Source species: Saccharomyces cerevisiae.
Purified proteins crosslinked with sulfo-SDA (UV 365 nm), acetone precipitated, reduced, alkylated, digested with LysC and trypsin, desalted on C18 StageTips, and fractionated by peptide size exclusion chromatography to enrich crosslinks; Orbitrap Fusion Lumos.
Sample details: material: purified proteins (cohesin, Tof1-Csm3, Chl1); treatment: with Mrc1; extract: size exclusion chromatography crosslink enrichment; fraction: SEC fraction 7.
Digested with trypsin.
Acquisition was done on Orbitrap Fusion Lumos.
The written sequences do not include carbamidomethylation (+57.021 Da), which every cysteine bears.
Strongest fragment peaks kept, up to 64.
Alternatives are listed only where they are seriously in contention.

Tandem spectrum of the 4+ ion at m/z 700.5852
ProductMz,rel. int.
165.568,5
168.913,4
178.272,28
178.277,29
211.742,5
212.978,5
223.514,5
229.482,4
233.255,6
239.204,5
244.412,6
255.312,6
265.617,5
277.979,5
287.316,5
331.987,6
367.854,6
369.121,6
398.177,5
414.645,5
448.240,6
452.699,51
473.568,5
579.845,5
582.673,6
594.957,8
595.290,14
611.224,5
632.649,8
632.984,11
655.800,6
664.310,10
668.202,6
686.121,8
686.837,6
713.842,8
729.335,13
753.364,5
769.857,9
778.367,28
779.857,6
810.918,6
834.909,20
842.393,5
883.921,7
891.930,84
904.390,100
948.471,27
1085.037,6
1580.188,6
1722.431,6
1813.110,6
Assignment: VPESNKKDDAENVEINIPEDDAETK
Confidence: fairly high
Modified residues: none | Molecular formula: C116H187N31O49 | Mass error: +0.8 ppm | Intensity explained: 60% | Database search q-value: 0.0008 | Source protein: Small glutamine-rich tetratricopeptide repeat-containing protein 2 (SGT2, Q12118) | Position in protein: 75-99 | Precursor neutral mass: 2798.312 Da | Residues whose order the peaks leave open: V1-N12, P18-D21, A22-K25
Fragment annotation:
| m/z | ion |
|---|---|
| 904.390 | y(8) |
| 891.930 | b(16)^2 |
| 452.699 | y(8)^2 |
| 778.367 | b(14)^2 |
| 948.471 | b(17)^2 |
| 834.909 | b(15)^2 |
| 595.290 | b(16)^3 isotope |
| 632.984 | b(17)^3 isotope |
| 664.310 | b(12)^2 |
| 769.857 | b(14)-NH3^2 |
| 713.842 | b(13)^2 |
| 632.649 | b(17)^3 |
| 594.957 | b(16)^3 |
| 655.800 | b(12)-NH3^2 |
| 448.240 | y(4) |